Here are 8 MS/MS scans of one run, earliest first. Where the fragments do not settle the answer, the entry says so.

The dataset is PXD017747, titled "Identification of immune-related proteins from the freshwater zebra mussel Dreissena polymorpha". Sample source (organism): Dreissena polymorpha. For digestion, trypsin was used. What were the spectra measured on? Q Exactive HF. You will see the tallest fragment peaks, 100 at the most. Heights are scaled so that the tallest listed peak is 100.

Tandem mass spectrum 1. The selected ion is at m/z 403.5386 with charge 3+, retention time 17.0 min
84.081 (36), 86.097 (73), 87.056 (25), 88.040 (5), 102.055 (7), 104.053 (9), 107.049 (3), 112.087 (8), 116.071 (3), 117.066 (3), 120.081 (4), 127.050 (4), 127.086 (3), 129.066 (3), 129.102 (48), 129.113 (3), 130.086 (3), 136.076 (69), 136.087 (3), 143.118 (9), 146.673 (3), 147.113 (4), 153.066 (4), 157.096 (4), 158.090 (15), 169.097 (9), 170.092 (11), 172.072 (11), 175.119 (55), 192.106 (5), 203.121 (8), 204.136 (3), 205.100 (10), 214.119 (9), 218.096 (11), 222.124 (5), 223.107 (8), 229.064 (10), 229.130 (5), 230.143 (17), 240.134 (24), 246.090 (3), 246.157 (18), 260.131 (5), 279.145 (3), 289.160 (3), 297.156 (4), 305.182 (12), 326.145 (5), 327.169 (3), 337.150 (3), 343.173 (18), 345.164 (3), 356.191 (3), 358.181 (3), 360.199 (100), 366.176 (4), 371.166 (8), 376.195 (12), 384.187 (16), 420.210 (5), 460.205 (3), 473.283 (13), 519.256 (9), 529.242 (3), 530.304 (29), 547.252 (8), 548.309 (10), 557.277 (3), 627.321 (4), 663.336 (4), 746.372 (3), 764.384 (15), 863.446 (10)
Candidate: VNMVTDKDTGK picked at isotope +1 (0.90); else EKGSYNGLNAR (0.05)
Formula: C49H86N14O19S
Neutral mass: 1207.594 Da (M+1 peak)
What each peak is for the leading candidate:
  129.102 y(1)-H2O
  84.081 immonium K-NH3
  87.056 immonium N
  764.384 y(7)
  305.182 y(3)
  863.446 y(8)
  548.309 y(5)
  104.053 immonium M
  214.119 b(2)
  88.040 immonium D
  420.210 y(4)
  663.336 y(6)
  147.113 y(1)
  746.372 y(7)-H2O
  204.136 y(2)
  345.164 b(3)
  130.086 y(1)-NH3

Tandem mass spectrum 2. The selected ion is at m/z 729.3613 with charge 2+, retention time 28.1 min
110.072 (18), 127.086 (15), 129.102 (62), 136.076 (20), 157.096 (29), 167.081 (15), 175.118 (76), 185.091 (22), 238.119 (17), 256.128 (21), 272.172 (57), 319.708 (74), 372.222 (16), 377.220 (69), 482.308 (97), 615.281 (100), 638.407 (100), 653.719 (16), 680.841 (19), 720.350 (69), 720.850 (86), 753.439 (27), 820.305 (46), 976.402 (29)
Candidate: PSANGYDDRPLPR (0.99)
Formula: C62H96N20O21
Precursor mass error: +1.5 ppm
From protein: RRM domain-containing protein (DPMN_101506, A0A9D4LIW2)
Neutral mass: 1456.708 Da
What each peak is:
  638.407 y(5)
  482.308 y(4)
  720.850 precursor-NH3^2+
  175.118 y(1)
  377.220 y(6)^2+
  720.350 precursor-H2O^2+
  272.172 y(2)
  820.305 b(8)
  157.096 a(2)
  976.402 b(9)
  753.439 y(6)
  185.091 b(2)
  256.128 b(3)
  136.076 immonium Y
  680.841 y(12)^2+
  238.119 b(3)-H2O
  167.081 b(2)-H2O

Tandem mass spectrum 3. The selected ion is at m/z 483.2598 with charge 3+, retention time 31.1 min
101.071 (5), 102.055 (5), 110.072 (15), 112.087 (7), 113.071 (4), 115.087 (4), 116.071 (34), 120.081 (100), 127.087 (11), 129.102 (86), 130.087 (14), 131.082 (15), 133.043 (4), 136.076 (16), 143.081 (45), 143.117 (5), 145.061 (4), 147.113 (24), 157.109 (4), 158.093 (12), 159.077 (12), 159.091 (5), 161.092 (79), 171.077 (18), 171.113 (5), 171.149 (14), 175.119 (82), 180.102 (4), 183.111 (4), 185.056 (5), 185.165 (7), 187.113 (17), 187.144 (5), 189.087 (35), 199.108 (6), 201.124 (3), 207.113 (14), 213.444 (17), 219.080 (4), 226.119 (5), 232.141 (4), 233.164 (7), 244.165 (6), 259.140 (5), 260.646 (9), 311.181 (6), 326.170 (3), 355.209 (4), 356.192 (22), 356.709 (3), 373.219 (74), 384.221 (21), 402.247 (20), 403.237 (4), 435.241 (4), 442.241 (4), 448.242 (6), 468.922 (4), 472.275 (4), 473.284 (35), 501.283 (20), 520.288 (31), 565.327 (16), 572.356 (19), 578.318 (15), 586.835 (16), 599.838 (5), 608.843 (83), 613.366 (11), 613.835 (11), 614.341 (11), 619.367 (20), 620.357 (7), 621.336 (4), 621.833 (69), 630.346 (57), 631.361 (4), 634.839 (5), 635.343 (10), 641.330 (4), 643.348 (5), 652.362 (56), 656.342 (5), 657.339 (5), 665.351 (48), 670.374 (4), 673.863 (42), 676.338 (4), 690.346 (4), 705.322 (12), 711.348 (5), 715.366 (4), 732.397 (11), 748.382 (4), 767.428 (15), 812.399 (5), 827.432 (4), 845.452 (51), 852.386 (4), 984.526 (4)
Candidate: TSSK(carb)RPEVFPTR (0.90)
Formula: C62H102N20O20
Precursor mass error: -0.2 ppm
From protein: Mitochondrial-processing peptidase subunit beta (DPMN_120797, A0A9D4JT09)
Neutral mass: 1446.758 Da
What each peak is:
  120.081 immonium F
  175.119 y(1)
  161.092 a(2)
  373.219 y(3)
  621.833 y(10)-NH3^2+
  630.346 y(10)^2+
  845.452 y(7)
  665.351 y(11)-NH3^2+
  673.863 y(11)^2+
  189.087 b(2)
  520.288 y(4)
  356.192 y(3)-NH3
  501.283 y(8)^2+
  171.077 b(2)-H2O
  187.113 y(3)^2+
  586.835 y(9)^2+
  578.318 y(9)-NH3^2+
  158.093 y(1)-NH3
  260.646 y(4)^2+
  112.087 immonium R-NH3
  199.108 int. PT
  171.113 int. PT-CO
  102.055 immonium E
  812.399 b(7)-NH3
  259.140 y(2)-NH3
  621.336 y(10)-H2O^2+
  157.109 y(1)-H2O
  827.432 y(7)-H2O
  984.526 y(8)-NH3
  355.209 y(3)-H2O
  326.170 int. PEV

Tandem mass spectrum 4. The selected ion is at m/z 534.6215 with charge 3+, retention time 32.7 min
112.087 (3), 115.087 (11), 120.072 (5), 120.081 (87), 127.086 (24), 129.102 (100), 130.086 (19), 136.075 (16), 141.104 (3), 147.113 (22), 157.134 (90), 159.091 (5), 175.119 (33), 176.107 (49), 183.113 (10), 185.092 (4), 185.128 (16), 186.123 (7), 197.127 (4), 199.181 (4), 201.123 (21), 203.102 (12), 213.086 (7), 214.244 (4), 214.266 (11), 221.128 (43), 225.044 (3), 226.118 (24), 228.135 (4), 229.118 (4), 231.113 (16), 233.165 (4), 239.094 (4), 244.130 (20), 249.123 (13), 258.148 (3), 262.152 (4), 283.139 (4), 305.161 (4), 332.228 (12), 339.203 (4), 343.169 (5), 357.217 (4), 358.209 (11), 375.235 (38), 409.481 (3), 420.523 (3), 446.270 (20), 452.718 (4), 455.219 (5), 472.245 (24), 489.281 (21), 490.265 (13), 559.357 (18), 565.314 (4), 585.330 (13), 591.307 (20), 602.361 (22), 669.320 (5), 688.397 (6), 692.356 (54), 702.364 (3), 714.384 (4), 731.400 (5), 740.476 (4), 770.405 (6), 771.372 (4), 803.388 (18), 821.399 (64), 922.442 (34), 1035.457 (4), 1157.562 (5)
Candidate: AIDKLDNTEINGK(carb)K (0.90)
Formula: C67H116N20O25
Precursor mass error: +0.4 ppm
From protein: RRM domain-containing protein (DPMN_096810, A0A9D4L936)
Neutral mass: 1600.843 Da
What each peak is:
  129.102 y(1)-H2O
  157.134 a(2)
  375.235 y(3)
  472.245 y(4)-NH3
  147.113 y(1)
  602.361 y(5)
  489.281 y(4)
  130.086 y(1)-NH3
  185.128 b(2)
  585.330 y(5)-NH3
  358.209 y(3)-NH3
  770.405 b(7)
  731.400 y(6)
  1157.562 y(10)-NH3
  343.169 int. NGK(carb)
  714.384 y(6)-NH3

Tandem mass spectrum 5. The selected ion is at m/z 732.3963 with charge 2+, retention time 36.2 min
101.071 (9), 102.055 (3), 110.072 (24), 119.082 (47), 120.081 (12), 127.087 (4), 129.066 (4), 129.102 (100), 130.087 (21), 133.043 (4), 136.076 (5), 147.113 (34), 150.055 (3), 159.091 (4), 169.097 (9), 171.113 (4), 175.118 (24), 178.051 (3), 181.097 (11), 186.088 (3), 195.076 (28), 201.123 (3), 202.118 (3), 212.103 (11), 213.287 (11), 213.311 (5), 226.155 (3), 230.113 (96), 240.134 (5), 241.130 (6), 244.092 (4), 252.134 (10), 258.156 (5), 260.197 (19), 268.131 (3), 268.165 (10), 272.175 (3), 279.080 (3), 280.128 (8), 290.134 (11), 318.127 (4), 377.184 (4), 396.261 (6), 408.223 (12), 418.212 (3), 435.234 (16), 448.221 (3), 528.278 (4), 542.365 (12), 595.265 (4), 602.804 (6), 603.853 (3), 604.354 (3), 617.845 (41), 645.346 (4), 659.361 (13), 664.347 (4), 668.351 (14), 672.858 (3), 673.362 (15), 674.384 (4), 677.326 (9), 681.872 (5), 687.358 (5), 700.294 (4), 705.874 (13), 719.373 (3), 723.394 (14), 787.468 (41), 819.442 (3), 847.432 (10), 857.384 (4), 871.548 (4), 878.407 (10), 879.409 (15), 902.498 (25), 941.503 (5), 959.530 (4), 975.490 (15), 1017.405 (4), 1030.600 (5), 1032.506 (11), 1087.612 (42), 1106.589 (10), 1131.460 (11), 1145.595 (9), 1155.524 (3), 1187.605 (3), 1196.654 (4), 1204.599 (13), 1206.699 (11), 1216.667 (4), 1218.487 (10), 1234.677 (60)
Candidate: TQFGKDLRD(me)ELK (0.35); else TQFGKDLR(me)DELK (0.35); else TQFGKDLRDE(me)LK (0.20)
From protein: Annexin (DPMN_055249, A0A9D4HQH4)
Neutral mass: 1462.778 Da
What each peak is for the leading candidate:
  129.102 y(1)-H2O
  230.113 b(2)
  1234.677 y(10)
  1087.612 y(9)
  617.845 y(10)^2+
  787.468 y(6)
  147.113 y(1)
  902.498 y(7)
  130.087 y(1)-NH3
  260.197 y(2)
  673.362 y(11)-NH3^2+
  723.394 precursor-H2O^2+
  1204.599 b(10)
  120.081 immonium F
  212.103 b(2)-H2O
  677.326 b(6)
  101.071 immonium Q
  602.804 b(10)^2+
  1030.600 y(8)
  681.872 y(11)^2+
  528.278 int. LRD(me)E
  1216.667 y(10)-H2O
  377.184 b(3)
  674.384 y(5)
  102.055 immonium E
  448.221 int. FGKD
  202.118 a(2)

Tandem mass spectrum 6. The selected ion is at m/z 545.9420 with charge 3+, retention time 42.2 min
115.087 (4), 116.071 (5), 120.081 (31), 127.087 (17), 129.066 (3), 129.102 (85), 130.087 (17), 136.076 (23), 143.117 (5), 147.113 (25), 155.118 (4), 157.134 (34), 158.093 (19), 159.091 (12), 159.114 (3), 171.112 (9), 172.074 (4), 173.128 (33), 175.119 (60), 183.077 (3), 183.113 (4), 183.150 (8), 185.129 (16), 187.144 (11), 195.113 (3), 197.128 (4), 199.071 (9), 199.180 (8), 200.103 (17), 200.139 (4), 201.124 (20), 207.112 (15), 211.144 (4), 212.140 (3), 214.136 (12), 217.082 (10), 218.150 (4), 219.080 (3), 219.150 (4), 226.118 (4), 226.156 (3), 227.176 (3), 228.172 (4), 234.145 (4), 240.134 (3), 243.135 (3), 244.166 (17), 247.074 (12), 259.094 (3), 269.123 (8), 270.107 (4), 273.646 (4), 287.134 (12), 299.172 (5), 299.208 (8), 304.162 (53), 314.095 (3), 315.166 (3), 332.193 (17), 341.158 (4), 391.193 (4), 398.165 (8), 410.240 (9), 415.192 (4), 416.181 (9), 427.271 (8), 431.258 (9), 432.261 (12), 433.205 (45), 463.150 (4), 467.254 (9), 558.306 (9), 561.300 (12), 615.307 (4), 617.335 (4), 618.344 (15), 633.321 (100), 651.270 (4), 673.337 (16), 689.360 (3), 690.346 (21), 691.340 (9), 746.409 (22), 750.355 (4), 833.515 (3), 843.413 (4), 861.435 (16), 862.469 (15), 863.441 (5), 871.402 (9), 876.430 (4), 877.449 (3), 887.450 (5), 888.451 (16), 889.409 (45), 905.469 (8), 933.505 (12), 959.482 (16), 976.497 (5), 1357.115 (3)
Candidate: KVAQMDTDLSIEER picked at isotope +1 (0.99)
Formula: C67H115N19O26S
From protein: 14-3-3 protein epsilon (DPMN_015430, A0A9D4NB14)
Neutral mass: 1634.804 Da (M+1 peak)
What each peak is:
  633.321 y(5)
  175.119 y(1)
  304.162 y(2)
  433.205 y(3)
  889.409 b(8)
  746.409 y(6)
  158.093 y(1)-NH3
  861.435 y(7)
  673.337 b(6)
  214.136 b(4)^2+
  287.134 y(2)-NH3
  410.240 b(4)-NH3
  416.181 y(3)-NH3
  871.402 b(8)-H2O
  558.306 b(5)
  299.208 b(3)
  427.271 b(4)
  299.172 int. VAQ
  615.307 y(5)-H2O
  415.192 y(3)-H2O
  463.150 int. MDTD
  843.413 y(7)-H2O
  228.172 b(2)
  211.144 b(2)-NH3
  273.646 y(4)^2+

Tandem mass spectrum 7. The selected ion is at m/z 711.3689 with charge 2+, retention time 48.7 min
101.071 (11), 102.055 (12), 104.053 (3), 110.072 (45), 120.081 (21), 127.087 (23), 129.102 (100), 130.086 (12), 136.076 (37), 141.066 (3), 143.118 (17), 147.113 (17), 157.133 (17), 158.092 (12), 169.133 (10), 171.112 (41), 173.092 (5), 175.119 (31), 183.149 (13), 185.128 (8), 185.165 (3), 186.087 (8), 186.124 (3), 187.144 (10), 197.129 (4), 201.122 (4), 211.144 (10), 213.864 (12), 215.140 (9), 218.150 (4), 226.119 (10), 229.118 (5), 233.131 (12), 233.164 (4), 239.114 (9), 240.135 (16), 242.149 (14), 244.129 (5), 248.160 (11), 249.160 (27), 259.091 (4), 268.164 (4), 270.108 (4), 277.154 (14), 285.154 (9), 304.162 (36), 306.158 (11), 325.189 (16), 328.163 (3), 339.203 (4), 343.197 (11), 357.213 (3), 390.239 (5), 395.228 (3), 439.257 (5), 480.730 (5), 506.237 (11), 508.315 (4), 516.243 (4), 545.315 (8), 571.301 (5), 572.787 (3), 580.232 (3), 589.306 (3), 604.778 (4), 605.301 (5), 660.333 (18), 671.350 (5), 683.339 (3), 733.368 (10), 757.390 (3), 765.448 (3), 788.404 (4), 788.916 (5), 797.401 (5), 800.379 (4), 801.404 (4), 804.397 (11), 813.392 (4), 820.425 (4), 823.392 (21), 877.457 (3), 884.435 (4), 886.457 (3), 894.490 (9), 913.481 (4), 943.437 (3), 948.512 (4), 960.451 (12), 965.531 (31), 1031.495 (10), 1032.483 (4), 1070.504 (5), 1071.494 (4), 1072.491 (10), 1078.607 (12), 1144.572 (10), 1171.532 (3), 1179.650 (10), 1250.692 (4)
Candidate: YILAHYAIGDER picked at isotope +1 (0.99)
Formula: C65H97N17O19
From protein: H15 domain-containing protein (DPMN_015106, A0A9D4S571)
Neutral mass: 1420.723 Da (M+1 peak)
What each peak is:
  110.072 immonium H
  136.076 immonium Y
  304.162 y(2)
  175.119 y(1)
  249.160 a(2)
  823.392 y(7)
  660.333 y(6)
  277.154 b(2)
  242.149 int. AIG
  158.092 y(1)-NH3
  102.055 immonium E
  960.451 y(8)
  1144.572 y(10)
  1031.495 y(9)
  390.239 b(3)
  480.730 y(8)^2+
  516.243 y(9)^2+
  943.437 y(8)-NH3
  572.787 y(10)^2+

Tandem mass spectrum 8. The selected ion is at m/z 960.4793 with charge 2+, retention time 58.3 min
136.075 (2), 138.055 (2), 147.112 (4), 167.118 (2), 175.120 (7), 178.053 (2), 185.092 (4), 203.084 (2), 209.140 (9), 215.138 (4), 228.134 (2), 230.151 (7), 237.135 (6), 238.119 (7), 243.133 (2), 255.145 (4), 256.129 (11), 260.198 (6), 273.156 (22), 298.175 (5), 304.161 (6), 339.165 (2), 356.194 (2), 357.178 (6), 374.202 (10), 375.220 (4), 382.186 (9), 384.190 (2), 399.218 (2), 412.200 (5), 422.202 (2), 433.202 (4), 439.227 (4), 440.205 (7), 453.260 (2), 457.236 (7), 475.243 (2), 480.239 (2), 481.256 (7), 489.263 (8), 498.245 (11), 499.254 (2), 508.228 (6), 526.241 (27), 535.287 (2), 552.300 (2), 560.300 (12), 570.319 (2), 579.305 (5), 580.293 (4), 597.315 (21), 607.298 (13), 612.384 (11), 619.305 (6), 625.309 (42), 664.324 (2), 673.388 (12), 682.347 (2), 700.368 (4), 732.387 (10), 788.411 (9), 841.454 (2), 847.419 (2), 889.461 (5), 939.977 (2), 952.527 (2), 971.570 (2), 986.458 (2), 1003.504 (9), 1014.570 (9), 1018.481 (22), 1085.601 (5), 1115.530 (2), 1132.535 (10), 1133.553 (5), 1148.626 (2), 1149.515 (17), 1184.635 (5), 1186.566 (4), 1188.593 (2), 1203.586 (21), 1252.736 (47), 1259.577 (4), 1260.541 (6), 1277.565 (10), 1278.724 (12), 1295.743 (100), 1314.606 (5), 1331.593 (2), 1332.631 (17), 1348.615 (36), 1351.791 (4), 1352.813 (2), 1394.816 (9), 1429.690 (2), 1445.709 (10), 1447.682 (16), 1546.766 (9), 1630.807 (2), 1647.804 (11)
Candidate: TK(carb)TTLEAENTDLANDLK (0.90)
Formula: C79H134N22O33
Precursor mass error: -2.2 ppm
From protein: Myosin motor domain-containing protein (DPMN_026642, A0A9D4RDQ0)
Neutral mass: 1918.944 Da
What each peak is:
  273.156 b(2)
  1203.586 y(11)
  1332.631 y(12)
  560.300 y(5)
  673.388 y(6)
  1647.804 y(15)
  256.129 b(2)-NH3
  1132.535 b(10)
  1445.709 y(13)
  374.202 b(3)
  1003.504 y(9)
  1546.766 y(14)
  788.411 b(7)
  489.263 y(4)
  457.236 b(4)-H2O
  357.178 b(3)-NH3
  260.198 y(2)
  889.461 y(8)
  1314.606 y(12)-H2O
  375.220 y(3)
  1186.566 y(11)-NH3
  147.112 y(1)
  255.145 b(2)-H2O
  475.243 b(4)
  356.194 b(3)-H2O
  1115.530 b(10)-NH3
  1630.807 y(15)-NH3
  570.319 b(5)-H2O